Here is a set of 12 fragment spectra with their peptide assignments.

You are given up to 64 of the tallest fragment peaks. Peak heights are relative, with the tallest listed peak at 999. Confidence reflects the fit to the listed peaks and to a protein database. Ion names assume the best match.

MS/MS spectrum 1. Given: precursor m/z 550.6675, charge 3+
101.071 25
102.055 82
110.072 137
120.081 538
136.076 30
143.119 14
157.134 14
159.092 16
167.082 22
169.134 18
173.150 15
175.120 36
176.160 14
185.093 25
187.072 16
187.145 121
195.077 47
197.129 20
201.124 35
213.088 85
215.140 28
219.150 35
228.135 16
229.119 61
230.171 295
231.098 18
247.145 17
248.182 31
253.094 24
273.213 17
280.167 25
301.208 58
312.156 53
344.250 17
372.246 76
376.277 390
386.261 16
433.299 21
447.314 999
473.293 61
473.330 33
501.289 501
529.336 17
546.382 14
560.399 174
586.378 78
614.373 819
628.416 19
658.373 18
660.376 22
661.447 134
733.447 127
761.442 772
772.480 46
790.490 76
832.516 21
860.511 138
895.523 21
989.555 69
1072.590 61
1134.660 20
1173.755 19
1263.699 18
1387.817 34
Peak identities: 447.314 -> y2, 614.373 -> b4, 761.442 -> b5, 120.081 -> imm. F, 501.289 -> b3, 376.277 -> y1, 230.171 -> intact tag, 560.399 -> y3, 860.511 -> b6, 661.447 -> y4, 733.447 -> a5, 187.145 -> int. TI-CO, 213.088 -> int. ET-H2O, 102.055 -> imm. E, 586.378 -> a4, 790.490 -> y5, 372.246 -> b2, 989.555 -> b7, 229.119 -> int. VE, 1072.590 -> b8-H2O, 473.293 -> a3, 301.208 -> b1, 772.480 -> y5-H2O, 201.124 -> int. VE-CO, 219.150 -> int. FV-CO, 215.140 -> int. TI, 832.516 -> a6, 197.129 -> int. TI-H2O, 231.098 -> int. ET, 247.145 -> int. FV, 273.213 -> a1, 344.250 -> a2
Best match: (tmt)-AAELFVETIAK(tmt) (confidence 0.99)
PTMs: a TMT 6/10/11-plex tag on the N-terminus and a TMT 6/10/11-plex tag on K11; Share of listed intensity explained: 88%

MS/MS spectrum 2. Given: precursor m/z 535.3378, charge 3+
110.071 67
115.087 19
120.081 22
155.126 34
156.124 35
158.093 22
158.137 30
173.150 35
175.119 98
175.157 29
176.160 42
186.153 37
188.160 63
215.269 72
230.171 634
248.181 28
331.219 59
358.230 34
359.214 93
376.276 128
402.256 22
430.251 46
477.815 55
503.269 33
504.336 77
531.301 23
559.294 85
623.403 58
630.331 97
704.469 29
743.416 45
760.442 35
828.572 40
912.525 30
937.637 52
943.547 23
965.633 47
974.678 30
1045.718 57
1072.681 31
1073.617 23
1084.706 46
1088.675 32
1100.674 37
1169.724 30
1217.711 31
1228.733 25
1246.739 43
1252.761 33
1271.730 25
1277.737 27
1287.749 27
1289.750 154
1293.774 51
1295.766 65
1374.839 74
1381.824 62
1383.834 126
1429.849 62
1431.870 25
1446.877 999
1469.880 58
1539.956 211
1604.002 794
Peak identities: 1604.002 -> parent, 230.171 -> intact tag, 376.276 -> y1, 630.331 -> b4, 359.214 -> b1, 559.294 -> b3, 504.336 -> y2, 331.219 -> a1, 623.403 -> y7²⁺, 1045.718 -> y5, 430.251 -> b2, 743.416 -> b5, 1100.674 -> b6, 1072.681 -> a6, 974.678 -> y4, 1228.733 -> b7, 531.301 -> a3, 402.256 -> a2
Best match: (tmt)-EAEALK(tmt)QK(tmt) (confidence 0.99)
PTMs: a TMT 6/10/11-plex tag on the N-terminus, a TMT 6/10/11-plex tag on K6 and a TMT 6/10/11-plex tag on K8; Share of listed intensity explained: 42%

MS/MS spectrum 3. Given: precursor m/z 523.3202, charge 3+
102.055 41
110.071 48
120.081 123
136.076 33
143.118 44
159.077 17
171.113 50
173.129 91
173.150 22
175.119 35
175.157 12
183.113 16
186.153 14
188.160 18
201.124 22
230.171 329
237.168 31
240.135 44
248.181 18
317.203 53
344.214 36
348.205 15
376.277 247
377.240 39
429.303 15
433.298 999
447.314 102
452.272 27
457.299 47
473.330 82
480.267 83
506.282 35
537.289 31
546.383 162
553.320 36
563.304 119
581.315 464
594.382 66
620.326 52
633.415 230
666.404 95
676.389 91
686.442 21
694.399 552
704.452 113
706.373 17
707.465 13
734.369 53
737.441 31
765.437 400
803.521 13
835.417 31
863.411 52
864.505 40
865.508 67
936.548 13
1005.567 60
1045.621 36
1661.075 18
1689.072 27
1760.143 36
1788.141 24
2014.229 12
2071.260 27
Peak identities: 433.298 -> y2, 694.399 -> b4, 581.315 -> b3, 765.437 -> b5, 230.171 -> intact tag, 376.277 -> y1, 633.415 -> y4, 546.383 -> y3, 563.304 -> b3-H2O, 704.452 -> y5, 666.404 -> a4, 676.389 -> b4-H2O, 173.129 -> int. SL-CO, 480.267 -> b2, 317.203 -> b1, 171.113 -> int. AV, 143.118 -> int. AV-CO, 864.505 -> b6, 553.320 -> a3, 344.214 -> y5-NH3²⁺, 136.076 -> imm. Y, 737.441 -> a5, 452.272 -> a2, 201.124 -> int. SL, 686.442 -> y5-H2O, 159.077 -> int. AS, 183.113 -> int. SL-H2O, 803.521 -> y6
Best match: (tmt)-SYTIAVASLGK(tmt) (confidence 0.99)
PTMs: a TMT 6/10/11-plex tag on the N-terminus and a TMT 6/10/11-plex tag on K11; Share of listed intensity explained: 76%

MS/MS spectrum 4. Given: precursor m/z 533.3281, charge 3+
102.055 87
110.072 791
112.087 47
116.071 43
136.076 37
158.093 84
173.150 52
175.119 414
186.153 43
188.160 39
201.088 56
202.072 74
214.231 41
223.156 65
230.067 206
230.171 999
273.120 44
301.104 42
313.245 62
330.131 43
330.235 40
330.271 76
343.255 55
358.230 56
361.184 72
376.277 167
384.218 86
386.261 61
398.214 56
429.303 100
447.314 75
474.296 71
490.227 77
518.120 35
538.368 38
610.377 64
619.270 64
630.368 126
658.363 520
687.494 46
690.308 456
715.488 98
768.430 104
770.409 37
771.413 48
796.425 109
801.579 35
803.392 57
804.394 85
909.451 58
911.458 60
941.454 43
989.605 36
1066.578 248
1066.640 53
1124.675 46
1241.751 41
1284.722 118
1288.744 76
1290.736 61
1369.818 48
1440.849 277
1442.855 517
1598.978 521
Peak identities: 230.171 -> intact tag, 376.277 -> y1, 429.303 -> y2-H2O, 715.488 -> b2, 447.314 -> y2, 610.377 -> y3, 358.230 -> b1, 687.494 -> a2, 330.235 -> a1, 136.076 -> imm. Y, 770.409 -> y4
Best match: (tmt)-QK(tmt)IC(cam)YAK(tmt) (confidence 0.90)
PTMs: a TMT 6/10/11-plex tag on the N-terminus, a TMT 6/10/11-plex tag on K2, carbamidomethylation on C4 and a TMT 6/10/11-plex tag on K7; Share of listed intensity explained: 20%

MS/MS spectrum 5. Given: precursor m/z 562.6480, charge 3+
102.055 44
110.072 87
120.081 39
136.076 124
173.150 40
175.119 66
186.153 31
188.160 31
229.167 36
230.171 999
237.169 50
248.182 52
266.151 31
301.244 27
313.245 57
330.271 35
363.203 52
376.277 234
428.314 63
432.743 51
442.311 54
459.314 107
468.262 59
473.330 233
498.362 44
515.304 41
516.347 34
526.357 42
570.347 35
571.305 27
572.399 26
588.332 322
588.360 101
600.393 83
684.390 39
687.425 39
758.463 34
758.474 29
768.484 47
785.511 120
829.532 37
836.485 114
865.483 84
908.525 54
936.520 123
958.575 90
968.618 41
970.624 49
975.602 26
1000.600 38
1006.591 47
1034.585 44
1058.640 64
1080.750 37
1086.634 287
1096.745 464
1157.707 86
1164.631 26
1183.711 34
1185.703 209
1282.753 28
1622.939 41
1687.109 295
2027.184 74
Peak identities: 230.171 -> intact tag, 588.332 -> b3, 376.277 -> y1, 136.076 -> imm. Y, 459.314 -> y2-CH4SO, 588.360 -> y3-CH4SO, 468.262 -> b6²⁺, 432.743 -> b5²⁺, 1006.591 -> a7, 1034.585 -> b7, 102.055 -> imm. E, 687.425 -> y4-CH4SO, 684.390 -> b4-NH3, 758.463 -> y5-CH4SO, 571.305 -> b3-NH3
Best match: (tmt)-RSDLYAVEM(ox)K(tmt) (confidence 0.90)
PTMs: a TMT 6/10/11-plex tag on the N-terminus, oxidation on M9 and a TMT 6/10/11-plex tag on K10; Share of listed intensity explained: 37%

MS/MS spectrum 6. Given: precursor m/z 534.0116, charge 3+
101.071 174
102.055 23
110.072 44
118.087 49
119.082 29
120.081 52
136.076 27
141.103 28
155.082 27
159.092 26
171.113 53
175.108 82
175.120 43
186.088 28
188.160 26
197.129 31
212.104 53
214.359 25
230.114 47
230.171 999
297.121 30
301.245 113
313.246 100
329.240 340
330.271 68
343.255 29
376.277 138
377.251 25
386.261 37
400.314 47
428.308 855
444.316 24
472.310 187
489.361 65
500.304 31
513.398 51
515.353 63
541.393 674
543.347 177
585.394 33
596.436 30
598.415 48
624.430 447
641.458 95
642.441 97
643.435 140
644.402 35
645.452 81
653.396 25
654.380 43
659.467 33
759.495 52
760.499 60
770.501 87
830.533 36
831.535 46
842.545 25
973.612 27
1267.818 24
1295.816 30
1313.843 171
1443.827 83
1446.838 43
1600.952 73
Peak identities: 230.171 -> intact tag, 428.308 -> b2, 541.393 -> b3, 624.430 -> b4-H2O, 329.240 -> b1, 472.310 -> int. NK(tmt), 543.347 -> int. ANK(tmt), 101.071 -> imm. Q, 301.245 -> a1, 642.441 -> b4, 770.501 -> b5, 175.108 -> y2, 645.452 -> y4, 171.113 -> int. LG, 212.104 -> int. TQ-H2O, 759.495 -> y5, 513.398 -> a3, 118.087 -> y1, 230.114 -> int. TQ, 400.314 -> a2, 830.533 -> y6, 585.394 -> int. NK(tmt)L, 1295.816 -> b8-NH3, 186.088 -> int. AN, 444.316 -> int. NK(tmt)-CO
Best match: (tmt)-VVLTQANK(tmt)LGV (confidence 0.99)
PTMs: a TMT 6/10/11-plex tag on the N-terminus and a TMT 6/10/11-plex tag on K8; Share of listed intensity explained: 71%

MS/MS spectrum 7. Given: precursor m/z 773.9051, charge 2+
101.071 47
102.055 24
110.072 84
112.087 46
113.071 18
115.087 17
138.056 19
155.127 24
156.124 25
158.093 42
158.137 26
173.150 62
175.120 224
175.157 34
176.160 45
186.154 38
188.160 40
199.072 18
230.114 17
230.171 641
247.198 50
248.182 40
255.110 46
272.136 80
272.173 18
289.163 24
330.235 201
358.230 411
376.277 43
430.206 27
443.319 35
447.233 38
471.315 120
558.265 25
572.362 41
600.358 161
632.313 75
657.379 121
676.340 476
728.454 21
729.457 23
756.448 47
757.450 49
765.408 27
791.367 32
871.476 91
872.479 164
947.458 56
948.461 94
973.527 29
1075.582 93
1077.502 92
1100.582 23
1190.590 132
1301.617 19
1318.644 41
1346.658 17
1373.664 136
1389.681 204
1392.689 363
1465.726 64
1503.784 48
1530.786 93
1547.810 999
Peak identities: 230.171 -> intact tag, 676.340 -> y6, 358.230 -> b1, 175.120 -> y1, 330.235 -> a1, 600.358 -> b3, 657.379 -> b4, 471.315 -> b2, 871.476 -> b6, 272.136 -> y2-NH3, 947.458 -> y9, 756.448 -> b5, 101.071 -> imm. Q, 112.087 -> imm. R-NH3, 158.093 -> y1-NH3, 572.362 -> a3, 447.233 -> y4, 443.319 -> a2, 791.367 -> y7, 430.206 -> y4-NH3, 558.265 -> y5-NH3, 289.163 -> y2, 102.055 -> imm. E, 1100.582 -> b8, 728.454 -> a5
Best match: (tmt)-QLEGVDTQGTNR (confidence 0.99)
PTMs: a TMT 6/10/11-plex tag on the N-terminus; Share of listed intensity explained: 47%

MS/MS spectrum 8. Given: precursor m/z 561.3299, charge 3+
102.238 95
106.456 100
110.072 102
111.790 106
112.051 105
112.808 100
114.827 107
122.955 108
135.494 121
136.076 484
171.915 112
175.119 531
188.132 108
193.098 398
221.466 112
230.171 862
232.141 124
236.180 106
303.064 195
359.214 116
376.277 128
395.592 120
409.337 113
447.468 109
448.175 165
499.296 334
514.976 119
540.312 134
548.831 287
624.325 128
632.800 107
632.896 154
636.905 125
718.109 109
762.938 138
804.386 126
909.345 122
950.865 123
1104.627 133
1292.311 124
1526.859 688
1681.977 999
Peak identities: 1681.977 -> parent, 230.171 -> intact tag, 175.119 -> y1, 499.296 -> b5²⁺, 548.831 -> b6²⁺, 540.312 -> b6-NH3²⁺, 359.214 -> b1, 110.072 -> imm. H
Best match: (tmt)-ESGHK(tmt)VPVSQR (confidence 0.90)
PTMs: a TMT 6/10/11-plex tag on the N-terminus and a TMT 6/10/11-plex tag on K5; Share of listed intensity explained: 39%

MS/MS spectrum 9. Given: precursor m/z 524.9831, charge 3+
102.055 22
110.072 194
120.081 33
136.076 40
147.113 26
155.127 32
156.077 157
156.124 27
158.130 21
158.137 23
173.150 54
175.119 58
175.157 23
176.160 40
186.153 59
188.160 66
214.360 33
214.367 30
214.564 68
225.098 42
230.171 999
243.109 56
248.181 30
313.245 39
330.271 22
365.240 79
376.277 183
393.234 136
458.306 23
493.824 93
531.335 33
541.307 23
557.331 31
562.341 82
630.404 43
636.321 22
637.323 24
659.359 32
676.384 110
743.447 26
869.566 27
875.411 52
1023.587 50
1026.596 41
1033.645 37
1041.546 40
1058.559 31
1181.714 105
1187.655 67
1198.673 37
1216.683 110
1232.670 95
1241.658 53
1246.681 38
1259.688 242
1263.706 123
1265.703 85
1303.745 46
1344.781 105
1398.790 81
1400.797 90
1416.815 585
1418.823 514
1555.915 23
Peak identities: 230.171 -> intact tag, 376.277 -> y1, 393.234 -> b1, 676.384 -> y4, 562.341 -> y3, 365.240 -> a1, 136.076 -> imm. Y, 1033.645 -> y5, 120.081 -> imm. F, 659.359 -> y4-NH3, 869.566 -> a3, 102.055 -> imm. E
Best match: (tmt)-YFK(tmt)NGEK(tmt) (confidence 0.90)
PTMs: a TMT 6/10/11-plex tag on the N-terminus, a TMT 6/10/11-plex tag on K3 and a TMT 6/10/11-plex tag on K7; Share of listed intensity explained: 31%

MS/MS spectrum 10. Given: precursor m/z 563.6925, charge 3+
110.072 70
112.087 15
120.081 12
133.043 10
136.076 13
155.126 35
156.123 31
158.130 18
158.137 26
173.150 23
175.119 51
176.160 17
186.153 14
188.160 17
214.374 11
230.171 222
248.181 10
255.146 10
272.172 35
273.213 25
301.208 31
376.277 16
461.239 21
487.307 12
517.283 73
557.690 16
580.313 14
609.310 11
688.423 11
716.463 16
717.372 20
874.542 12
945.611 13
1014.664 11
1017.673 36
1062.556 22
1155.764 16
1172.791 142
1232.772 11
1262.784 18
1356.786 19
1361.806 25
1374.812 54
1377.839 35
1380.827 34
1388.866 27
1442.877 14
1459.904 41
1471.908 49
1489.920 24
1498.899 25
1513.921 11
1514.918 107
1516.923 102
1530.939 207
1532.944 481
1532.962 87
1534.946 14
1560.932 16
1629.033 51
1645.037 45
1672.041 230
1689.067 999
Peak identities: 1689.067 -> parent, 230.171 -> intact tag, 1172.791 -> y6, 517.283 -> b3, 175.119 -> y1, 272.172 -> y2, 301.208 -> b1, 1388.866 -> y8, 273.213 -> a1, 1155.764 -> y6-NH3, 716.463 -> y4, 557.690 -> parent-H2O³⁺, 112.087 -> imm. R-NH3, 487.307 -> b5²⁺, 874.542 -> b4, 255.146 -> y2-NH3
Best match: (tmt)-ATDK(tmt)VSK(tmt)PR (confidence 0.90)
PTMs: a TMT 6/10/11-plex tag on the N-terminus, a TMT 6/10/11-plex tag on K4 and a TMT 6/10/11-plex tag on K7; Share of listed intensity explained: 44%

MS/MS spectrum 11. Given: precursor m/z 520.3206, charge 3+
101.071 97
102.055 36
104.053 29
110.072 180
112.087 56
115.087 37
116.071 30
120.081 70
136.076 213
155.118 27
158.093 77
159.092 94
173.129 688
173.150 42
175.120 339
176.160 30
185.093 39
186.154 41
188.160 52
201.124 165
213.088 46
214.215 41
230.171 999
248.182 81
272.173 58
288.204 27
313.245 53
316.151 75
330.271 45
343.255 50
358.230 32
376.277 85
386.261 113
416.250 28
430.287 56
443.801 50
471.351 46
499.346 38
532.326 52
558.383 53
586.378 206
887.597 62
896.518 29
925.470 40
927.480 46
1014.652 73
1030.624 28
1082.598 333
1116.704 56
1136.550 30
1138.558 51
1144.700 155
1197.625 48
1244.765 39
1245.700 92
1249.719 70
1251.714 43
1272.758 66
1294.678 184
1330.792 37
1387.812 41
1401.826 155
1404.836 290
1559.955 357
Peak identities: 230.171 -> intact tag, 175.120 -> y1, 101.071 -> imm. Q, 159.092 -> imm. W, 158.093 -> y1-NH3, 1014.652 -> b4, 112.087 -> imm. R-NH3, 443.801 -> b3²⁺, 102.055 -> imm. E, 416.250 -> b1, 1030.624 -> y6, 288.204 -> y2
Best match: (tmt)-WLK(tmt)QEQLR (confidence 0.90)
PTMs: a TMT 6/10/11-plex tag on the N-terminus and a TMT 6/10/11-plex tag on K3; Share of listed intensity explained: 28%

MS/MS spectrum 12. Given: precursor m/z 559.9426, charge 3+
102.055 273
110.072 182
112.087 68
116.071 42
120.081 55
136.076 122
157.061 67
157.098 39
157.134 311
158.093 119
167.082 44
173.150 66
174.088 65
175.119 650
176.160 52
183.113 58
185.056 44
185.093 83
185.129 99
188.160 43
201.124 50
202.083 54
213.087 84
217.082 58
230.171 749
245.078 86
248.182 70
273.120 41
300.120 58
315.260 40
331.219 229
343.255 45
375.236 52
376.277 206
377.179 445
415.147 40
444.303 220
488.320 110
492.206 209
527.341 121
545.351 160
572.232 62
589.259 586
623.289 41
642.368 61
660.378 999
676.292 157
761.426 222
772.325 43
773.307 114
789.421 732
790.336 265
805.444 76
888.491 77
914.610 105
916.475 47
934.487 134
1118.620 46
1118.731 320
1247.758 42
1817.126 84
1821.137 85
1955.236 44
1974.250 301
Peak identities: 660.378 -> b4, 230.171 -> intact tag, 789.421 -> b5, 175.119 -> y1, 589.259 -> y5, 377.179 -> y3, 102.055 -> imm. E, 790.336 -> y7, 331.219 -> b1, 761.426 -> a5, 444.303 -> b2, 492.206 -> y4, 545.351 -> b3, 676.292 -> y6, 527.341 -> b3-H2O, 158.093 -> y1-NH3, 773.307 -> y7-NH3, 245.078 -> int. DE, 213.087 -> int. PD, 185.093 -> int. SP, 888.491 -> b6, 112.087 -> imm. R-NH3, 174.088 -> int. NS-CO, 572.232 -> y5-NH3, 642.368 -> b4-H2O, 217.082 -> int. TD, 300.120 -> int. SPD, 202.083 -> int. NS, 167.082 -> int. SP-H2O, 772.325 -> y7-H2O, 273.120 -> y2-NH3, 415.147 -> int. PDSD, 157.098 -> int. SP-CO
Best match: (tmt)-TLTDEVNSPDSDR (confidence 0.99)
PTMs: a TMT 6/10/11-plex tag on the N-terminus; Share of listed intensity explained: 70%

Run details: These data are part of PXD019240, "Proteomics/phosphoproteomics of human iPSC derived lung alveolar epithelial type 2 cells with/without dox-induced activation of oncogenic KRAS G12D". The biological material was derived from Homo sapiens. Digestion protease: trypsin. Instrument of acquisition: Q Exactive HF-X. Note that fragments of known charge are reported as if singly charged.